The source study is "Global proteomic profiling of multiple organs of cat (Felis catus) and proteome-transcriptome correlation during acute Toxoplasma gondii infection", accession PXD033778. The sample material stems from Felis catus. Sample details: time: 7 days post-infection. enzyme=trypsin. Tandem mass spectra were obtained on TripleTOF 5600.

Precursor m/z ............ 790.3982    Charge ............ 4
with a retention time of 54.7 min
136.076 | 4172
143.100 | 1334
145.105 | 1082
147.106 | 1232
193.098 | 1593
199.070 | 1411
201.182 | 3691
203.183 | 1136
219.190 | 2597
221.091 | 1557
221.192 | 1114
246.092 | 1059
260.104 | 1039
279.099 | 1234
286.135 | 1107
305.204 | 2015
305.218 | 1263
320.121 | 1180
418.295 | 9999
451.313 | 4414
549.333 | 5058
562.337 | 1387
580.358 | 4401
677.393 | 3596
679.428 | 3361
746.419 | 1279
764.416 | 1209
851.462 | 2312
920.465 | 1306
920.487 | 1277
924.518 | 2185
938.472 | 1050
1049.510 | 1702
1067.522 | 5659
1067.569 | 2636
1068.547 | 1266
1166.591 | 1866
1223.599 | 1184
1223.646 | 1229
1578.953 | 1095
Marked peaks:
136.076 Y immonium
193.098 int(GY-28)
221.091 int(GY)
246.092 int(NM)
260.104 int(MQ)
320.121 int(GDF)
418.295 b1
451.313 y1
549.333 b2
580.358 y2
677.393 b3
679.428 y3
746.419 b4-18
764.416 b4
851.462 b5
920.487 b6-18
924.518 y5
1049.510 b7-18
1067.522 b7
1166.591 b8
1223.646 b9
Sequence: [iTRAQ8plex]-IMQSSSEVGYDAMLGDFVNMVEK[iTRAQ8plex], probability 0.99
Modified residues: an iTRAQ 8-plex tag on the N-terminus and an iTRAQ 8-plex tag on K23 | Formula: C123[13C]14H220N32[15N]2O44S3 | Calculated monoisotopic mass: 3157.5595 Da | Mass error: +1.3 ppm | Matched intensity: 67% | Backbone bonds with an ion: 12 of 22 | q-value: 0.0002 | Protein's organism: Felis catus | Measured neutral mass: 3157.564 Da | Residues the ladder does not order: S6-E7, Y10-V18, N19-M20